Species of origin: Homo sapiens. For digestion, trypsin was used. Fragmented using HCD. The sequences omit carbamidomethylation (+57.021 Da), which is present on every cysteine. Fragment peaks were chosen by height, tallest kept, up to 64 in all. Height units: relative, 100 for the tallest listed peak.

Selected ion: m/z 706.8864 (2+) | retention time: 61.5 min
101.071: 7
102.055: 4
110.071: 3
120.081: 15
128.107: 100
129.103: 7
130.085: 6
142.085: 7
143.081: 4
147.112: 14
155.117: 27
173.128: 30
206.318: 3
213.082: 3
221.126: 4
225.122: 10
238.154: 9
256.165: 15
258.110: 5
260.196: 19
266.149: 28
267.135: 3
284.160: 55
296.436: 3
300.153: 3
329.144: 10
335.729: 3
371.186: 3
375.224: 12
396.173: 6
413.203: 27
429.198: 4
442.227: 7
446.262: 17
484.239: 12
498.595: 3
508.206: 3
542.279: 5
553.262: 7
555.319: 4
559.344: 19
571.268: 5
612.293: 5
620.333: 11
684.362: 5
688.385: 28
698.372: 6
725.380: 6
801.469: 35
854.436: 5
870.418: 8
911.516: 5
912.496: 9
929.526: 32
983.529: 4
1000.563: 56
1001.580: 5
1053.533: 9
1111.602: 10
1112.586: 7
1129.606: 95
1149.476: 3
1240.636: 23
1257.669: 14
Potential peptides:
1) (+42.01)-LQEAQLELADIK (99%)
Modifications: acetylation on the N-terminus | Calculated mass: 1411.7559 Da | Precursor error: +1.7 ppm | Share of listed intensity explained: 80% | Taxon: Homo sapiens | Neutral mass: 1411.758 Da | Order taken from the database: none
Annotated peaks:
147.11	y1
260.20	y2
375.22	y3
446.26	y4
559.34	y5
688.39	y6
801.47	y7
929.53	y8
1000.56	y9
1129.61	y10
1257.67	y11
284.16	b2
413.20	b3
484.24	b4
612.29	b5
725.38	b6
129.10	y1-H2O
130.09	y1-NH3
911.52	y8-H2O
912.50	y8-NH3
983.53	y9-NH3
1111.60	y10-H2O
1112.59	y10-NH3
1240.64	y11-NH3
620.33	y11-H2O++
266.15	b2-H2O
267.14	b2-NH3
396.17	b3-NH3
128.11	a1
256.17	a2
698.37	parent-NH3++
258.11	internal QE
300.15	internal LAD
329.14	internal QEA
429.20	internal ELAD
442.23	internal EAQL
101.07	immonium Q
102.06	immonium E